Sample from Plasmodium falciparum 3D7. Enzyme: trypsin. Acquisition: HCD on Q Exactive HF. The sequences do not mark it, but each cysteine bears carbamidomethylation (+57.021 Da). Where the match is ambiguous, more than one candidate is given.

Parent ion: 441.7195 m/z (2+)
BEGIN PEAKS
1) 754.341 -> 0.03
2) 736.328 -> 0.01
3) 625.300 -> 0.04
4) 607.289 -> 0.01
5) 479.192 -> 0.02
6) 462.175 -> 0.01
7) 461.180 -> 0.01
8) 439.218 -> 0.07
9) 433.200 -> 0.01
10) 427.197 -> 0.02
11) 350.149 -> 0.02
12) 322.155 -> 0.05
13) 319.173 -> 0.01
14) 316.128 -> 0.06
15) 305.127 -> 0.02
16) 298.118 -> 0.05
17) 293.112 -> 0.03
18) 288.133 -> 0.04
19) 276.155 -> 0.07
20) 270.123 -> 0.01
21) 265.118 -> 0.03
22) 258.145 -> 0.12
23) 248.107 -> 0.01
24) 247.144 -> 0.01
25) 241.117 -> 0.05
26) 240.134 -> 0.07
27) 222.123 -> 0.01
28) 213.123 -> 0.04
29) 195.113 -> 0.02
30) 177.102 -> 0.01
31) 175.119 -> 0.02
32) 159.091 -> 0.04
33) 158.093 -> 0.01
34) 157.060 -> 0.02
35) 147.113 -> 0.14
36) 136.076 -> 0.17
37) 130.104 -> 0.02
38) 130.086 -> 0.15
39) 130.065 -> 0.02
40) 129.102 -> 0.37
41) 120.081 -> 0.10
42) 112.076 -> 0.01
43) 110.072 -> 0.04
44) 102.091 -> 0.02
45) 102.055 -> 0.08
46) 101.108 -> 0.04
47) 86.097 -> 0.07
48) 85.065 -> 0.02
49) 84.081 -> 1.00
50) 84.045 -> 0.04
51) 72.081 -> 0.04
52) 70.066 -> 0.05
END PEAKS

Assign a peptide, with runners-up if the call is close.
KEHPN(+0.98)EK (high, 85%)

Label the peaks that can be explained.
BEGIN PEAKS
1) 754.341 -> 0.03 y6
2) 736.328 -> 0.01 b6
3) 625.300 -> 0.04 y5
4) 607.289 -> 0.01 b5
5) 479.192 -> 0.02 int EHPN(+0.98)
6) 462.175 -> 0.01 unassigned
7) 461.180 -> 0.01 unassigned
8) 439.218 -> 0.07 unassigned
9) 433.200 -> 0.01 precursor-NH3 2+
10) 427.197 -> 0.02 unassigned
11) 350.149 -> 0.02 int HPN(+0.98)
12) 322.155 -> 0.05 unassigned
13) 319.173 -> 0.01 unassigned
14) 316.128 -> 0.06 unassigned
15) 305.127 -> 0.02 unassigned
16) 298.118 -> 0.05 unassigned
17) 293.112 -> 0.03 unassigned
18) 288.133 -> 0.04 unassigned
19) 276.155 -> 0.07 y2
20) 270.123 -> 0.01 unassigned
21) 265.118 -> 0.03 unassigned
22) 258.145 -> 0.12 b2
23) 248.107 -> 0.01 unassigned
24) 247.144 -> 0.01 unassigned
25) 241.117 -> 0.05 b2-NH3
26) 240.134 -> 0.07 b2-H2O
27) 222.123 -> 0.01 unassigned
28) 213.123 -> 0.04 unassigned
29) 195.113 -> 0.02 unassigned
30) 177.102 -> 0.01 unassigned
31) 175.119 -> 0.02 unassigned
32) 159.091 -> 0.04 unassigned
33) 158.093 -> 0.01 unassigned
34) 157.060 -> 0.02 unassigned
35) 147.113 -> 0.14 y1
36) 136.076 -> 0.17 unassigned
37) 130.104 -> 0.02 y1-H2O M+1
38) 130.086 -> 0.15 y1-NH3
39) 130.065 -> 0.02 unassigned
40) 129.102 -> 0.37 y1-H2O
41) 120.081 -> 0.10 unassigned
42) 112.076 -> 0.01 unassigned
43) 110.072 -> 0.04 H immonium
44) 102.091 -> 0.02 unassigned
45) 102.055 -> 0.08 E immonium
46) 101.108 -> 0.04 a1
47) 86.097 -> 0.07 unassigned
48) 85.065 -> 0.02 unassigned
49) 84.081 -> 1.00 K-NH3 immonium
50) 84.045 -> 0.04 E-H2O immonium
51) 72.081 -> 0.04 unassigned
52) 70.066 -> 0.05 P immonium
END PEAKS

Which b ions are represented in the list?
b2, b5 and b6.

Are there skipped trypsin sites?
Missed sites: 1, after K1.

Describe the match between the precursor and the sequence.
The computed m/z is 441.7194; the error is therefore +0.2 ppm.

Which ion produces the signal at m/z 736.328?
Ion b6 is the peak at m/z 736.328: the first 6 residues (KEHPNE), charge 1+.